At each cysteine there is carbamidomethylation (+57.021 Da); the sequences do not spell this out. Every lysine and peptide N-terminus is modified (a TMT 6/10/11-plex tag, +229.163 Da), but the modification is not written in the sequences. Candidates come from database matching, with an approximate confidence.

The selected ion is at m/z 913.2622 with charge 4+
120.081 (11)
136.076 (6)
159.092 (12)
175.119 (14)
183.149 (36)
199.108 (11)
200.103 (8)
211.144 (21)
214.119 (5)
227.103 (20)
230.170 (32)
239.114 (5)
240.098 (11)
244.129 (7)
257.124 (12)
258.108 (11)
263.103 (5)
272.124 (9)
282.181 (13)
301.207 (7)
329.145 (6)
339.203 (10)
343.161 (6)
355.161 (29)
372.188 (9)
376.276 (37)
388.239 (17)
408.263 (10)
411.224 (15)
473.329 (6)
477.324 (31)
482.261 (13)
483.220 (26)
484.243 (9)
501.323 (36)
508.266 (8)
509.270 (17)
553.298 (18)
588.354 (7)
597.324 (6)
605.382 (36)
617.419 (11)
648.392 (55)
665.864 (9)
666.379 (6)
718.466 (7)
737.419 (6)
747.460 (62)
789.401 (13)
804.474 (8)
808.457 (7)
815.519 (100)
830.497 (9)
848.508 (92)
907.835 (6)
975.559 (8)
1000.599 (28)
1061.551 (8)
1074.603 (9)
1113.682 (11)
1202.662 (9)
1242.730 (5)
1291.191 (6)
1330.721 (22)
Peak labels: {"immonium F": 120.081, "PI-CO internal": 183.149, "TP internal": 199.108, "AQ internal": 200.103, "PI internal": 211.144, "AAA internal": 214.119, "PE internal": 227.103, "whole tag": 230.170, "EQ-H2O internal": 240.098, "QQ internal": 257.124, "EQ internal": 258.108, "AEA internal": 272.124, "PIA internal": 282.181, "AQE internal": 329.145, "QPI internal": 339.203, "AEAA internal": 343.161, "PEQ internal": 355.161, "y1": 376.276, "b2": 388.239, "y5++": 408.263, "PIAE internal": 411.224, "a3": 473.329, "y2": 477.324, "PIAEA internal": 482.261, "PEQQ internal": 483.220, "b3": 501.323, "PIAEAA internal": 553.298, "y3-NH3": 588.354, "y3": 605.382, "b4": 648.392, "y4": 718.466, "b5": 747.460, "y5": 815.519, "b6-H2O": 830.497, "b6": 848.508, "y7": 1000.599, "b8": 1074.603, "y8": 1113.682, "b9": 1202.662, "y9": 1242.730, "b10": 1330.721}
Peptide matches:
* SAIFVTPEQQPIAEAAIAAAAQELGQPIQTK (0.99)
PTMs: only the fixed ones
Molecular formula: C158[13C]8H271N39[15N]2O50
Precursor mass error: +1.8 ppm
Intensity explained: 83%
Bonds covered: 16 of 30
Source protein: Peptide methionine sulfoxide reductase MsrA (msrA, Q31KF3)
Location: 119-149
Species: Synechococcus elongatus
Order taken from the database: S1-A2, P7-E8, P11-Q22, G25-Q26

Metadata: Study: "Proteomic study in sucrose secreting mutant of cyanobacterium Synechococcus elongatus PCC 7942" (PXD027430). Species: Synechococcus elongatus PCC 7942 = FACHB-805. Protein pellets digested with trypsin in ammonium bicarbonate/trifluoroethanol after TCEP/iodoacetamide; C18 StageTip cleanup; TMT labelling, pooled, SepPak cleanup; nanoLC C18 125 min gradient; Q Exactive HF-X, top-10 HCD. Experimental condition: strain: PCC 7942. Digestion enzyme: trypsin.